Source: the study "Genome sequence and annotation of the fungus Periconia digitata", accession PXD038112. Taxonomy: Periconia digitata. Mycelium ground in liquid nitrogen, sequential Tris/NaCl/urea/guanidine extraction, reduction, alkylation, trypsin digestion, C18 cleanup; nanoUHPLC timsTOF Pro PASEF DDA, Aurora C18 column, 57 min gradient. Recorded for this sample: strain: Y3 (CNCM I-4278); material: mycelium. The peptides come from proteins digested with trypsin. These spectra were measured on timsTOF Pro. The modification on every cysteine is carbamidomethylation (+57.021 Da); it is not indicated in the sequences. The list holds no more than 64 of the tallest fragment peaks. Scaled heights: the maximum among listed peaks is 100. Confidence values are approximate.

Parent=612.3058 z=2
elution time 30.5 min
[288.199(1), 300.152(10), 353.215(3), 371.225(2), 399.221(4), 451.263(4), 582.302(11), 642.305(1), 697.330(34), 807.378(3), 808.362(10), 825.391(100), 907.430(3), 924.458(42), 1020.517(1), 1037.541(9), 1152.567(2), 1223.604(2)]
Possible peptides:
1. ADLVQDMYLR [almost certain, 99%]
Modifications: none
Calculated mass: 1222.6016 Da
Mass error: -3.7 ppm
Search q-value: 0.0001
From protein: Uncharacterized protein (PDIGIT_LOCUS13216, A0A9W4UTH9)
Location: 38-47
Neutral mass: 1222.597 Da
Termini: one end was not made by the enzyme
Residues the ladder does not order: L9-R10
Annotation:
* 288.199 = y2
* 300.152 = b3
* 371.225 = a4
* 399.221 = b4
* 451.263 = y3
* 582.302 = y4
* 642.305 = b6
* 697.330 = y5
* 807.378 = y6-H2O
* 808.362 = y6-NH3
* 825.391 = y6
* 907.430 = y7-NH3
* 924.458 = y7
* 1020.517 = y8-NH3
* 1037.541 = y8
* 1152.567 = y9
* 1223.604 = p